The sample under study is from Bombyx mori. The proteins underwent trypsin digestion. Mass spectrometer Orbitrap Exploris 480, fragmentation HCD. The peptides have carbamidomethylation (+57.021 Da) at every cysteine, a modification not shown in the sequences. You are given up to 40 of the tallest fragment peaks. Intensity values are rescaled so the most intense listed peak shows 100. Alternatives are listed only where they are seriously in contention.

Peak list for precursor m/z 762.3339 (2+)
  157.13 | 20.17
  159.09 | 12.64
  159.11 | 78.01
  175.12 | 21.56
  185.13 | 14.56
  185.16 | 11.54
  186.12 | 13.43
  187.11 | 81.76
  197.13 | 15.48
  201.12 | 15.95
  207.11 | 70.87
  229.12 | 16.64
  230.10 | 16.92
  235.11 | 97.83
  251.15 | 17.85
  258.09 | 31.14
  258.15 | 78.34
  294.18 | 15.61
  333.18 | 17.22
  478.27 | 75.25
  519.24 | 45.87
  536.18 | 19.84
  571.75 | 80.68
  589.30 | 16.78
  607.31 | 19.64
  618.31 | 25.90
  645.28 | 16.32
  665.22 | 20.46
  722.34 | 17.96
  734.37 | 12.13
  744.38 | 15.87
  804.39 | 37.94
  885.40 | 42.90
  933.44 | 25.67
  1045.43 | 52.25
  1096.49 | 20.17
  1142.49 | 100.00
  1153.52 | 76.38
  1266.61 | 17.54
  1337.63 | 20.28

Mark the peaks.
294.18	y2+
478.27	y4+
607.31	y5+
722.34	y6+
885.40	y7+
1045.43	y8+
1142.49	y9+
571.75	y9++
645.28	y10++
235.11	b2+
589.30	y5-H2O+
207.11	a2+
230.10	PC-CO internal
258.09	PC internal
536.18	PCYD internal
665.22	PCYDE internal

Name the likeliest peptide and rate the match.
{"YAFPCYDEPSFK": "99%"}
Probably mixed in: SVALGYEWVGEGEK/2 at m/z 762.37, with b2+ 187.11, b3+ 258.15, y3+ 333.18, y5+ 519.24, y6+ 618.31, y7+ 804.39, y8+ 933.44, y10+ 1153.52, y11+ 1266.61, y12+ 1337.63